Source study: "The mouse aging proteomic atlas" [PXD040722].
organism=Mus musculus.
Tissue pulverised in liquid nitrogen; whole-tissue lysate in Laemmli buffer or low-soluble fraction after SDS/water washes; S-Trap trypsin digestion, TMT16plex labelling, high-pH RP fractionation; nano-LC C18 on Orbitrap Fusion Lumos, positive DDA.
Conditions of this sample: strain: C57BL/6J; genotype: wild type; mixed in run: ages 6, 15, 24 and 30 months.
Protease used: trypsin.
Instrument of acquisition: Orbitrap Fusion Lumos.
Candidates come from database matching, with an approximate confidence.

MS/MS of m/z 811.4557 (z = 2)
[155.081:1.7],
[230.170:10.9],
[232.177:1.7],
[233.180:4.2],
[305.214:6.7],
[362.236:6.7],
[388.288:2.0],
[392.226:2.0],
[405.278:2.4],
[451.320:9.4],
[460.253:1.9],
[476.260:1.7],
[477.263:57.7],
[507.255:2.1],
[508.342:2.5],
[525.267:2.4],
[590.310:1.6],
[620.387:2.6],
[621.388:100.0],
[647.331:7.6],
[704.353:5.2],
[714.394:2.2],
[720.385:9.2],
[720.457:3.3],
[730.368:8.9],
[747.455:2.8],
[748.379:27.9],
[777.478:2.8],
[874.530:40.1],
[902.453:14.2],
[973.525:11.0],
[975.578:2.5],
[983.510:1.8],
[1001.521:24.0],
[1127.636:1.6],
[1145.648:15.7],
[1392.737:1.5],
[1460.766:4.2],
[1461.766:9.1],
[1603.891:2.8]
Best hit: (tmtpro)-GDP(ox)GTPGVP(ox)GK(tmtpro) (prob. 0.90)
Modified residues: a TMTpro tag on the N-terminus, oxidation on P3, oxidation on P9 and a TMTpro tag on K11
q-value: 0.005
Protein: Collagen alpha-1(IV) chain (Col4a1, P02463)
Position in protein: 969-979
Taxon: Mus musculus
Measured neutral mass: 1620.897 Da
Order taken from the database: none
Ion assignments:
[155.081:1.7] "internal PG",
[230.170:10.9] "?",
[232.177:1.7] "?",
[233.180:4.2] "?",
[305.214:6.7] "intact tag",
[362.236:6.7] "b1",
[388.288:2.0] "?",
[392.226:2.0] "?",
[405.278:2.4] "?",
[451.320:9.4] "y1",
[460.253:1.9] "?",
[476.260:1.7] "?",
[477.263:57.7] "b2",
[507.255:2.1] "?",
[508.342:2.5] "y2",
[525.267:2.4] "internal P(ox)GTPGV",
[590.310:1.6] "b3",
[620.387:2.6] "?",
[621.388:100.0] "y3",
[647.331:7.6] "b4",
[704.353:5.2] "?",
[714.394:2.2] "?",
[720.385:9.2] "a5",
[720.457:3.3] "y4",
[730.368:8.9] "b5-H2O",
[747.455:2.8] "?",
[748.379:27.9] "b5",
[777.478:2.8] "y5",
[874.530:40.1] "y6",
[902.453:14.2] "b7",
[973.525:11.0] "a8",
[975.578:2.5] "y7",
[983.510:1.8] "b8-H2O",
[1001.521:24.0] "b8",
[1127.636:1.6] "y9-H2O",
[1145.648:15.7] "y9",
[1392.737:1.5] "?",
[1460.766:4.2] "?",
[1461.766:9.1] "?",
[1603.891:2.8] "?"